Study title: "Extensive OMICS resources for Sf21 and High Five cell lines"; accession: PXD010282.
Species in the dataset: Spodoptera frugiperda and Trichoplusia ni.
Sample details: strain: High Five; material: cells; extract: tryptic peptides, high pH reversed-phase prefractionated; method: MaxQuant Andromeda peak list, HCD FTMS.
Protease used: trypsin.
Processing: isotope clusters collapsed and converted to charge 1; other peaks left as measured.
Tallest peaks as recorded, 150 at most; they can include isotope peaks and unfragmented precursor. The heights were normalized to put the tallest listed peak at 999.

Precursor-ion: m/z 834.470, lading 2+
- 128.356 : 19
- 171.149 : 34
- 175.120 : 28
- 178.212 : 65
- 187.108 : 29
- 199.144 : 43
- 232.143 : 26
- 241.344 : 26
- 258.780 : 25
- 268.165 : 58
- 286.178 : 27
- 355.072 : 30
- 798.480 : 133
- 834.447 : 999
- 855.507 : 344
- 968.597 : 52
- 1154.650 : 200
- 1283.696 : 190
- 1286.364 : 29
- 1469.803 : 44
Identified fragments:
a2: 171.15
y1: 175.12
int VS: 187.11
b2: 199.14
y2: 232.14
b3-H2O: 268.17
b3: 286.18
y8: 798.48
y9: 855.51
y10: 968.60
y12: 1154.65
y13: 1283.70
y15: 1469.80
Best candidate: VVSVEGELGPGVVTLGR
Confidence: 99%
Calculated mass: 1666.9254 Da; Share of listed intensity explained: 50%; Cleavages seen: 9 of 16; Source protein: Ras-related protein Rab-33 (LOC113500068, A0A7E5W7E6); Position in protein: 191-207; Measured neutral mass: 1666.925 Da